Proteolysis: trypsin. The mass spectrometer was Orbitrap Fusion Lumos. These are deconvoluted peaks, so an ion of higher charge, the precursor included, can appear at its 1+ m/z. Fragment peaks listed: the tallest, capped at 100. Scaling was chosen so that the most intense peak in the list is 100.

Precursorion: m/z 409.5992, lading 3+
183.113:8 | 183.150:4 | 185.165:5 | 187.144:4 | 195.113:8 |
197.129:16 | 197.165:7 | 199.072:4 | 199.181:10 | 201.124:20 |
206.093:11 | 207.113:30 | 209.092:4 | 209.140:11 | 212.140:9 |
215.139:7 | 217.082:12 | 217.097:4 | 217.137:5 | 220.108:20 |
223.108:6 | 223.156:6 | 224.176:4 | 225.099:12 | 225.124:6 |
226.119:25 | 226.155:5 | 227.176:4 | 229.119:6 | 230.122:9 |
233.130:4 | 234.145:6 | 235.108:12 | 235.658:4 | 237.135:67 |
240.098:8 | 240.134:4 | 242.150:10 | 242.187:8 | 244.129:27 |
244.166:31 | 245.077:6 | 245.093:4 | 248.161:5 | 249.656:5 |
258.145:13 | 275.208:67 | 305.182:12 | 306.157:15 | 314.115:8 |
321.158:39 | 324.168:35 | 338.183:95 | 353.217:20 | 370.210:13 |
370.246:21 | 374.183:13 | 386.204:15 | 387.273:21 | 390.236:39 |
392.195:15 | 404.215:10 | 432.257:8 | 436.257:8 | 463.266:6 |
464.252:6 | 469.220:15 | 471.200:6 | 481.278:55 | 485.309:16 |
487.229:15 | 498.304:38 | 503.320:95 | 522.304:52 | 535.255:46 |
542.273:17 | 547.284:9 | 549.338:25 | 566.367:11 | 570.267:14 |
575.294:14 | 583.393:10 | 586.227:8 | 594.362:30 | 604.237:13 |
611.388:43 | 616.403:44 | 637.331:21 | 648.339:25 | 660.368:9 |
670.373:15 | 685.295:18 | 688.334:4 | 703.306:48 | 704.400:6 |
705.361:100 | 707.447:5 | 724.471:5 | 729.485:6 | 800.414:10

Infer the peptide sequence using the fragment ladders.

The precursor m/z of 409.5992 at charge 3+ translates to a neutral mass of 1225.776 Da.

Beginning at water plus a proton (19.018), read the y ions from the C-terminus:
y2 275.208: +256.190 = a mass that would fit K + K
y3 390.236: +115.028 = D
y4 503.320: +113.084 = L/I
y5 616.403: +113.083 = L/I
y6 729.485: +113.082 = L/I
Subtracting the last y ion from MH+: 497.30 = an open gap

For the b series, read from the N-terminus and start from a proton (1.007):
b2 242.187: +241.180 = perhaps K + L/I (order unknown)
b3 370.246: +128.059 = Q
b4 498.304: +128.058 = Q
b5 611.388: +113.084 = L/I
b6 724.471: +113.083 = L/I

Sequence with mass gaps: [241.180 Da]QQLLLD[256.190 Da]. L stands for leucine or isoleucine, which have the same mass.

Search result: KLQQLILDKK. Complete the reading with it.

241.180 Da is KL, whose residues add up to 241.179.
256.190 Da is KK, whose residues add up to 256.190.
The peptide's calculated mass is 1225.776 Da.

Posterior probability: 0.99
Peak assignments:
  224.176 b2-H2O
  242.187 b2
  249.656 b4 2+
  275.208 y2
  353.217 b3-NH3
  370.210 internal LQQ
  370.246 b3
  390.236 y3
  481.278 b4-NH3
  485.309 y4-H2O
  498.304 b4
  503.320 y4
  583.393 a5
  594.362 b5-NH3
  611.388 b5
  616.403 y5
  707.447 b6-NH3
  724.471 b6
  729.485 y6